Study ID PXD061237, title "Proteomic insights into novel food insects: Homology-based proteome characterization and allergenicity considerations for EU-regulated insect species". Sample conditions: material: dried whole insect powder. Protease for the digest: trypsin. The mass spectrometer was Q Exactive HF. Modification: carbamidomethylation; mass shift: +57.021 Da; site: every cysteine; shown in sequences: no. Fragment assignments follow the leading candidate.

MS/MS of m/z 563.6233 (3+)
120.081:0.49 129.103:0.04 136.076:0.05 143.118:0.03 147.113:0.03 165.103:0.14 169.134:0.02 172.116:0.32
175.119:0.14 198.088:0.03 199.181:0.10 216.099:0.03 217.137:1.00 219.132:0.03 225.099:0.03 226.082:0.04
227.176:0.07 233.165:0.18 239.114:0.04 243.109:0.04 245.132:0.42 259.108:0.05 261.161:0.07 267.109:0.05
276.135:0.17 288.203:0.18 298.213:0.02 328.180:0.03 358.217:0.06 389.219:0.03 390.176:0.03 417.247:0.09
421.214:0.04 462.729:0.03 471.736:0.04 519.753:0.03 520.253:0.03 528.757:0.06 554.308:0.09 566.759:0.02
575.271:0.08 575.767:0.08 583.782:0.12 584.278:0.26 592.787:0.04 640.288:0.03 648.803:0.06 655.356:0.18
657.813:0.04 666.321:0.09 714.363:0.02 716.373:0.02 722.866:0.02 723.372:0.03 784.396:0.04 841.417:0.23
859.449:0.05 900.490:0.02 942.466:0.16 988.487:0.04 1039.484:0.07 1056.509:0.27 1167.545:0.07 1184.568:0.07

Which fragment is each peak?
217.137 -> a2, 120.081 -> imm(F), 245.132 -> b2, 1056.509 -> y9, 584.278 -> y10-NH3^2, 841.417 -> y7, 288.203 -> y2, 233.165 -> internal LF-CO, 655.356 -> y5, 276.135 -> internal FQ, 942.466 -> y8, 175.119 -> y1, 583.782 -> y10-H2O^2, 199.181 -> internal LL-CO, 554.308 -> y4, 417.247 -> y3, 666.321 -> y11^2, 1039.484 -> y9-NH3, 227.176 -> internal LL, 1184.568 -> y10, 261.161 -> internal LF, 1167.545 -> y10-NH3, 358.217 -> b3, 528.757 -> y9^2, 267.109 -> internal HE, 243.109 -> internal QN, 421.214 -> y7^2, 784.396 -> y6, 471.736 -> y8^2, 657.813 -> y11-NH3^2, 592.787 -> y10^2, 239.114 -> internal TH, 462.729 -> y8-H2O^2, 389.219 -> internal LFQ, 520.253 -> y9-H2O^2 M+1, 328.180 -> y5^2, 198.088 -> internal NT-H2O, 723.372 -> y12^2 M+1, 216.099 -> internal NT, 390.176 -> internal FQN, 519.753 -> y9-H2O^2, 722.866 -> y12^2

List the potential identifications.
#1 MLLFQNTGETHEIR | 0.99

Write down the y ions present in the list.
y1, y2, y3, y4, y5, y6, y7, y8, y9, y10, y11 and y12.